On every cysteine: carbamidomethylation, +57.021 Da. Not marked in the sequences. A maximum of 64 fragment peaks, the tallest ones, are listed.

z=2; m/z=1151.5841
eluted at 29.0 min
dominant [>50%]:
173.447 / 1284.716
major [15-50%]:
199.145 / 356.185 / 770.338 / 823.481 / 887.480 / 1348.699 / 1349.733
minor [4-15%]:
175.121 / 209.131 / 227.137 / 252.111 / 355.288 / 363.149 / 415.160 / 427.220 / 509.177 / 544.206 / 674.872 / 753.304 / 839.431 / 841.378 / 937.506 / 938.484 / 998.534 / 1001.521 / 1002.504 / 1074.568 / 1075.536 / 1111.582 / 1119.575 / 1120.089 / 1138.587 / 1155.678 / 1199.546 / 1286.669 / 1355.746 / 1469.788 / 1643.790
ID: (+42.01)-AIEANNDLAPLHNPANLM(+15.99)GIR (low, 40%)
Measured neutral mass: 2301.154 Da
Peak annotations: y1 175.121, a2 199.145, b2-H2O 209.131, b2 227.137, b3 356.185, internal ANND 415.160, b4 427.220, y12(2+) 674.872, b7-NH3 753.304, b7 770.338, y8-CH4SO 823.481, y8 887.480, y17(2+) 938.484, y9 1001.521, y10 1138.587, y12-CH4SO 1284.716, y12 1348.699

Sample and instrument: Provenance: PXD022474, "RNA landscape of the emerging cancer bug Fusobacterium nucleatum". The material is from Fusobacterium nucleatum subsp. nucleatum ATCC 23726. Sample conditions: strain: ATCC 23726. enzyme=trypsin. Fragmentation by HCD; spectra measured on Orbitrap Fusion.